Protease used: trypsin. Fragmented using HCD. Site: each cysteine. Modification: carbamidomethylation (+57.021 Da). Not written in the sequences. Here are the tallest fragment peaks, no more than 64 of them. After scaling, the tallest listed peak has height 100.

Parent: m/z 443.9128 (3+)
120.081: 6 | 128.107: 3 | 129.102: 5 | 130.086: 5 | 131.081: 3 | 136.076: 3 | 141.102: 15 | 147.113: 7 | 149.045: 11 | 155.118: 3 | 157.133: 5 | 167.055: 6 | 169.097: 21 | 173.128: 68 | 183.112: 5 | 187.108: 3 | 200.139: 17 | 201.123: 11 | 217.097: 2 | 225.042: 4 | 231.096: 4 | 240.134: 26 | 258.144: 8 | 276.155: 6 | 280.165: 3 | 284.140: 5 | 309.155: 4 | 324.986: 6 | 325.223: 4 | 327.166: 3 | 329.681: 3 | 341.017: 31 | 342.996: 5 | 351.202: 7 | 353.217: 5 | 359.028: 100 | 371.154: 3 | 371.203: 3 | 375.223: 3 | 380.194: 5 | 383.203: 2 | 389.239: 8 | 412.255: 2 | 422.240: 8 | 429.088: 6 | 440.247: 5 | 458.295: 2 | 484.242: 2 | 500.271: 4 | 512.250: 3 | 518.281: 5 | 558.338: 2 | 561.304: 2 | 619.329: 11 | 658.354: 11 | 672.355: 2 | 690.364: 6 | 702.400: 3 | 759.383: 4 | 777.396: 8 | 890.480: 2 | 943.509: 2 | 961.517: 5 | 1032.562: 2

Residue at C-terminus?
K, lysine.

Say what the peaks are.
147.113: y(1)+ +K, 276.155: y(2)+ +E, 389.239: y(3)+ +I, 518.281: y(4)+ +E, 619.329: y(5)+ +T, 690.364: y(6)+ +A, 777.396: y(7)+ +S, 890.480: y(8)+ +L, 961.517: y(9)+ +A, 1032.562: y(10)+ +A, 201.123: b(2)+ +SL, 440.247: b(5)+ +PAA, 129.102: y(1)-H2O+, 130.086: y(1)-NH3+, 258.144: y(2)-H2O+, 500.271: y(4)-H2O+, 672.355: y(6)-H2O+, 759.383: y(7)-H2O+, 380.194: y(7)-H2O++, 943.509: y(9)-H2O+, 183.112: b(2)-H2O+, 280.165: b(3)-H2O+, 351.202: b(4)-H2O+, 422.240: b(5)-H2O+, 173.128: a(2)+, 412.255: a(5)+, 240.134: internal PAA, 353.217: internal LPAA

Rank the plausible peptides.
- SLPAALSATEIEK	confident

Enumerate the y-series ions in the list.
y1, y2, y3, y4, y5, y6, y7, y8, y9 and y10.

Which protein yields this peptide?
Tumor necrosis factor receptor superfamily member 17 (TNFRSF17, Q02223), residues 167 to 179.